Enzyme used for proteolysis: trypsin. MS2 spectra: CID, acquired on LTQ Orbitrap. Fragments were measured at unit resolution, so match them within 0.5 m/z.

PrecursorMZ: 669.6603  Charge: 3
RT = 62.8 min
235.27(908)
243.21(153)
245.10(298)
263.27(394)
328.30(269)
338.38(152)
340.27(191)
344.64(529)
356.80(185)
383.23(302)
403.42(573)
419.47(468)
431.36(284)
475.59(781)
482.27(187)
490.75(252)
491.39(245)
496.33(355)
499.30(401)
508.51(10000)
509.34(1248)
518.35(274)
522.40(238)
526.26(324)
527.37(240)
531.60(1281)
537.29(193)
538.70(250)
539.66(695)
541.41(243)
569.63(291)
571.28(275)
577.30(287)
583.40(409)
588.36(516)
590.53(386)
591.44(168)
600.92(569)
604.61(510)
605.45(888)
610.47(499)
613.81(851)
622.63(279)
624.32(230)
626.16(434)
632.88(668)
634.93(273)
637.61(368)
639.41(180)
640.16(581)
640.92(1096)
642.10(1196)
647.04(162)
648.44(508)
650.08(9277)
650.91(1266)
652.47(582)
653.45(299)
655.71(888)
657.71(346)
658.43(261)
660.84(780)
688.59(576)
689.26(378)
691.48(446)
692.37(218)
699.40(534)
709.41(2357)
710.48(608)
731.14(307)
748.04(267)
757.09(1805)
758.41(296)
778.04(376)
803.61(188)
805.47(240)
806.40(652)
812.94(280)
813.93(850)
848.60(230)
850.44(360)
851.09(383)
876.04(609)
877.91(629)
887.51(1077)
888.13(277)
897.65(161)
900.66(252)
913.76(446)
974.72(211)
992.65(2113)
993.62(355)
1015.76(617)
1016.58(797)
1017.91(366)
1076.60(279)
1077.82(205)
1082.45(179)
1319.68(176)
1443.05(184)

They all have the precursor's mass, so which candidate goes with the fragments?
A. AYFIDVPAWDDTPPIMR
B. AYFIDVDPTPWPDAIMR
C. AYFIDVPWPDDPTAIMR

Candidate C, AYFIDVPWPDDPTAIMR. Match counts for b and y ions: 12 for A, 11 for B and 19 for C.

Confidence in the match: 99%
Fragment assignments:
m/z 508.51: y9^2+
m/z 650.08: y11^2+
m/z 709.41: b6
m/z 992.65: b8
m/z 757.09: y13^2+
m/z 640.92: y11-H2O^2+
m/z 235.27: b2
m/z 806.40: b7
m/z 1015.76: y9
m/z 710.48: b6 M+1
m/z 688.59: y6
m/z 610.47: b5
m/z 419.47: y3
m/z 993.62: b8 M+1
m/z 1319.68: b11